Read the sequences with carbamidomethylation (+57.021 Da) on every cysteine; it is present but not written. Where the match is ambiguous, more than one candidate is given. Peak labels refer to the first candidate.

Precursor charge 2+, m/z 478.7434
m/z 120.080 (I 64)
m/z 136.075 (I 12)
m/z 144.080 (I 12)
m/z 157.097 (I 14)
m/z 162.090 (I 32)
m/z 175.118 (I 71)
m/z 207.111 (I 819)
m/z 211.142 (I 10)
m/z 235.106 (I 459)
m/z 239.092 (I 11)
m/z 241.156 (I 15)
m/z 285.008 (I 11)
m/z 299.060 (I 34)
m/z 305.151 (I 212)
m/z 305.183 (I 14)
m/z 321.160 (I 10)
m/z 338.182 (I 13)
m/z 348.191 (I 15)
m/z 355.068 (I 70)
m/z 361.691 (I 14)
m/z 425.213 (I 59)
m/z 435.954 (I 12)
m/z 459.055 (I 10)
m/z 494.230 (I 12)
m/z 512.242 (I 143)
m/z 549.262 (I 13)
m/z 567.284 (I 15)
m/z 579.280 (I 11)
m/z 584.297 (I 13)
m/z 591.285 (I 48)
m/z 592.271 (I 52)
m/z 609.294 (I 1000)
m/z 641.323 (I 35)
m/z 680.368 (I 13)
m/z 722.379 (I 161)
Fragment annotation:
y5: 609.294
a2: 207.111
b2: 235.106
y5^2: 305.151
y6: 722.379
y4: 512.242
y1: 175.118
imm(F): 120.080
y3: 425.213
y5-17: 592.271
y5-18: 591.285
b3: 348.191
y6^2: 361.691
y2: 338.182
imm(Y): 136.075
y4-18: 494.230
internal-LP: 211.142
Peptide matches:
- SFLPSSYR | 0.99
Monoisotopic mass: 955.4763 Da
Precursor mass error: -4.3 ppm
Protein: Hepatocyte growth factor (HGF, P14210)
Observed mass: 955.472 Da
Order taken from the database: S1-F2

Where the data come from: Sample origin: Homo sapiens. The method of fragmentation was HCD.